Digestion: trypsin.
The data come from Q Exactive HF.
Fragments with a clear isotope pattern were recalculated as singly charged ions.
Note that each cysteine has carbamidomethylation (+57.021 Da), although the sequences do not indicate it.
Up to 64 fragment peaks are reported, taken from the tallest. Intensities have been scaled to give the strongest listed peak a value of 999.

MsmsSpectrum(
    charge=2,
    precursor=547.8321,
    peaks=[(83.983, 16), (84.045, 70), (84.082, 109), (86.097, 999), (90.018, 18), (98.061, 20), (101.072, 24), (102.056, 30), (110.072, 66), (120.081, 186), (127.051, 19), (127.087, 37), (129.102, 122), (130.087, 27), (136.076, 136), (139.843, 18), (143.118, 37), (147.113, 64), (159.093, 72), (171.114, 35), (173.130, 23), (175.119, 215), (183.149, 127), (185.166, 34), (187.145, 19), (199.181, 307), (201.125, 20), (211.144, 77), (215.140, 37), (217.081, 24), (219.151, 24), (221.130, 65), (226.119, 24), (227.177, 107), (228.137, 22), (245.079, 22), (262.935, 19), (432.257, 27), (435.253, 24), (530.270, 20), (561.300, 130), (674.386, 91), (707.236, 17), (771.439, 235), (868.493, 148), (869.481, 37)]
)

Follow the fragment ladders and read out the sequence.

Neutral precursor mass: 1093.650 Da, from m/z 547.8321 at charge 2+.

y ions read from the C-terminal end; the starting point is water plus a proton (19.018):
y1 175.119: +156.101 = R
y ion 432.257: +257.138 = a gap consistent with E + K, or R + T
y ion 561.300: +129.043 = E
y ion 674.386: +113.086 = L/I
y ion 771.439: +97.053 = P
y ion 868.493: +97.054 = P
From the final y ion to the full peptide (MH+): 226.16 = maybe L/I + L/I

What the steps support is (226.16 Da)PPLE(257.138 Da)R; they leave the rest open. L = Leu or Ile.

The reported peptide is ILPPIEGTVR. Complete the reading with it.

226.16 = IL (calculated 226.168)
257.138 = GTV (calculated 257.138)
Its calculated mass is 1093.650 Da, and the precursor gives 1093.650.

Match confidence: secure
Explained peaks:
  86.10 immonium L/I
  199.18 a2
  771.44 y7
  175.12 y1
  868.49 y8
  561.30 y5
  183.15 internal LP-CO
  227.18 b2
  674.39 y6
  211.14 internal LP
  84.05 immonium E-H2O
  102.06 immonium E
  432.26 y4
  173.13 internal TV-CO
  201.13 internal TV